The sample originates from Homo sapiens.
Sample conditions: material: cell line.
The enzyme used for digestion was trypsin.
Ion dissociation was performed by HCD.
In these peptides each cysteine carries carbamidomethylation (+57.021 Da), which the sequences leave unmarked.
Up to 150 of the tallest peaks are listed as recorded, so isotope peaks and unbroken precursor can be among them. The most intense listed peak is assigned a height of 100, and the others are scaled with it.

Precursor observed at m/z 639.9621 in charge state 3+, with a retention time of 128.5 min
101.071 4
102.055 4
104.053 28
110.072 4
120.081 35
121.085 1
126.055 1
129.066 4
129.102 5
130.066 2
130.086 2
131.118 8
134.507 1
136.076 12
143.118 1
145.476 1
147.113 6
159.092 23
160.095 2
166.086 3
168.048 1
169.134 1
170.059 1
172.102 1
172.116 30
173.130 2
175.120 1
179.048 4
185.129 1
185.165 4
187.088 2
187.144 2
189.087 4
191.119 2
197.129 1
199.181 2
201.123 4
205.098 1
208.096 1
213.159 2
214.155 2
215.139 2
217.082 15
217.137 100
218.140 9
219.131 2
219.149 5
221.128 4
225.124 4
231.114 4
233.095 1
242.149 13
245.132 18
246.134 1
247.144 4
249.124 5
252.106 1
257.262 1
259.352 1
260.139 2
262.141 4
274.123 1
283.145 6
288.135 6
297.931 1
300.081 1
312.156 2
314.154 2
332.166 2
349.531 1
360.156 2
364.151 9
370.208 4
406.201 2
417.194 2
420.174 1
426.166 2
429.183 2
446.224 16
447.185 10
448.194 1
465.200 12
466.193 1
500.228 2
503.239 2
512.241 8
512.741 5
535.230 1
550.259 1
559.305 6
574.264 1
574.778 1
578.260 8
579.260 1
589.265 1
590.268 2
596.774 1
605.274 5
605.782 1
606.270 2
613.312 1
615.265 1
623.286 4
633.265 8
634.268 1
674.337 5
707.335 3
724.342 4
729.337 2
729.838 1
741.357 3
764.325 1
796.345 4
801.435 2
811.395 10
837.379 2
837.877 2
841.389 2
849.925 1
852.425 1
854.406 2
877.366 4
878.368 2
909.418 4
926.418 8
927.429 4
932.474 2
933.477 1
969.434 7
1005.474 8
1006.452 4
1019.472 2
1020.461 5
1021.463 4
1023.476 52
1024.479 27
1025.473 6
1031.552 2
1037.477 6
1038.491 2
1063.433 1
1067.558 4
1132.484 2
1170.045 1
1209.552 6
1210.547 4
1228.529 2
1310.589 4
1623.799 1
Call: MISEFTWPN[+0.9840]HDLPSDK [very high, 99%]
Modifications: deamidation on N9
Formula: C86H124N20O28S
Error: +1.6 ppm
Cleavages seen: 13 of 15
Source protein: Unconventional myosin-Id (MYO1D, O94832)
Observed mass: 1916.864 Da
Residues whose order the peaks leave open: M1-I2, P13-S14
Peak identities:
147.113: y1
262.141: y2
446.224: y4
559.305: y5
674.337: y6
811.395: y7
406.201: y7++
926.418: y8
1023.476: y9
512.241: y9++
1209.552: y10
605.274: y10++
1310.589: y11
729.337: y12++
837.379: y14++
245.132: b2
332.166: b3
129.102: y1-H2O
130.086: y1-NH3
166.086: y3-H2O++
1005.474: y9-H2O
1006.452: y9-NH3
503.239: y9-H2O++
596.774: y10-NH3++
314.154: b3-H2O
590.268: b5-H2O
217.137: a2
173.130: internal IS-CO
189.087: internal SE-CO
201.123: internal IS
217.082: internal SE
221.128: internal FT-CO
231.114: internal FT-H2O
249.124: internal FT
260.139: internal TW-CO
288.135: internal TW
364.151: internal SEF
465.200: internal SEFT
578.260: internal PN[+0.9840]HDL
102.055: imm E
104.053: imm M
110.072: imm H
120.081: imm F
159.092: imm W
121.085: imm F isotope
160.095: imm W isotope
218.140: a2 isotope
246.134: b2 isotope
512.741: y9++ isotope
579.260: internal PN[+0.9840]HDL isotope
729.838: y12++ isotope
837.877: y14++ isotope
927.429: y8 isotope
1024.479: y9 isotope
1210.547: y10 isotope